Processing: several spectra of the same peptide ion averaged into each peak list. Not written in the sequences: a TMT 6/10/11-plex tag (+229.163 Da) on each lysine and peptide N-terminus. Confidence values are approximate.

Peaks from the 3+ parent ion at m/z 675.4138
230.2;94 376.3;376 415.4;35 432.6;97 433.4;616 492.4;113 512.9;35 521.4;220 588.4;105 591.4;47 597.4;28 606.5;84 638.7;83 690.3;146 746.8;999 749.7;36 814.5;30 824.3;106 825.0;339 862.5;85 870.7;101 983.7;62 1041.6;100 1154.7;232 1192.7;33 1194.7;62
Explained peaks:
y1+ +K 376.3
y2+ +G 433.4
y7+ 870.7
y8+ +I 983.7
y8++ 492.4
y15++ 862.5
b6+ 814.5
b8+ +NI 1041.6
b8++ 521.4
b9+ +I 1154.7
b12++ +GPA 690.3
b13++ +I 746.8
b15++ +VG 825.0
y2-H2O+ 415.4
b10-NH3+ 1194.7
Plausible peptides:
  AVSNVNNIIGPAIVGK	90%
Molecular formula: C85[13C]8H160N22[15N]2O25 | Calculated mass: 2023.2196 Da | Cleavages seen: 8 of 15 | Taxon: Zea mays | Order taken from the database: V2-N6, N7-I8, G10-A12

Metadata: The sample was obtained from Zea mays. The peptide ions were fragmented by CID. Fragment tolerance: 0.5 m/z.